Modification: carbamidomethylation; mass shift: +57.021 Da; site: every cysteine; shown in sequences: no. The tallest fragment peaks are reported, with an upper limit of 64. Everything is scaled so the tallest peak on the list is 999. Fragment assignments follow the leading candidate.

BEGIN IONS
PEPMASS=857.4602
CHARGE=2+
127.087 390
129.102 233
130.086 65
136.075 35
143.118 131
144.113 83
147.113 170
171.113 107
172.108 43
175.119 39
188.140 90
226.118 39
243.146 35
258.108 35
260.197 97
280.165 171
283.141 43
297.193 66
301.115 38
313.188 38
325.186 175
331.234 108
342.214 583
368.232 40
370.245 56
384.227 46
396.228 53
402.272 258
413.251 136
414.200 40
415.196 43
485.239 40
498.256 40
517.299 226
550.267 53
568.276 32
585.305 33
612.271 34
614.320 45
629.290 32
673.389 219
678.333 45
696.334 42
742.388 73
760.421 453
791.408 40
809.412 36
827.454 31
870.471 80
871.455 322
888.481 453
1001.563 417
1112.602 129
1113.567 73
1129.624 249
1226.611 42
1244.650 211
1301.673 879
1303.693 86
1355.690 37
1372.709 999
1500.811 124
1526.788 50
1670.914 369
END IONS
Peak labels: [(129.102, "y1-H2O+"), (130.086, "y1-NH3+"), (143.118, "a2+"), (147.113, "y1+"), (171.113, "b2+"), (243.146, "internal K[Carbamyl]A"), (258.108, "internal DAA"), (260.197, "y2+"), (301.115, "internal GDQ"), (325.186, "b3-NH3+"), (331.234, "y3+"), (342.214, "b3+"), (396.228, "b4-NH3+"), (402.272, "y4+"), (413.251, "b4+"), (414.200, "internal GDQI"), (415.196, "internal K[Carbamyl]AGD"), (485.239, "internal DQIQ"), (517.299, "y5+"), (568.276, "b6-NH3+"), (585.305, "b6+"), (614.320, "y12-NH3++"), (673.389, "y7+"), (696.334, "b7-NH3+"), (760.421, "y8+"), (809.412, "b8-NH3+"), (870.471, "y9-H2O+"), (871.455, "y9-NH3+"), (888.481, "y9+"), (1001.563, "y10+"), (1112.602, "y11-NH3+"), (1129.624, "y11+"), (1244.650, "y12+"), (1301.673, "y13+"), (1355.690, "y14-NH3+"), (1372.709, "y14+"), (1526.788, "y15-NH3+")]
Proposed peptide: GLK[Carbamyl]AGDQIQSGVDAAIK, high
Mods: carbamylation on K3
Theoretical neutral mass: 1712.9057 Da
Bond coverage: 14 of 16
Residues whose order the peaks leave open: G1-L2, G11-V12

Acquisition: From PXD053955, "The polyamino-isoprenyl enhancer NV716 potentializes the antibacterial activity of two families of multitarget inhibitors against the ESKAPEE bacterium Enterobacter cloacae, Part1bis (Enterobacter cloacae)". organism=Enterobacter cloacae. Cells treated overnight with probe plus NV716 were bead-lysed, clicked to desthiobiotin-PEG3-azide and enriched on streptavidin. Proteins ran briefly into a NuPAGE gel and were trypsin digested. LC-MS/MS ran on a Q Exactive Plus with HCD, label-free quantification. The sample: strain: ATCC 23355; material: cell lysate; extract: streptavidin enrichment of click-labelled proteins. Protein cleavage by trypsin. Acquired on Q Exactive Plus. Where isotope peaks gave a fragment's charge, it was converted to its singly charged m/z.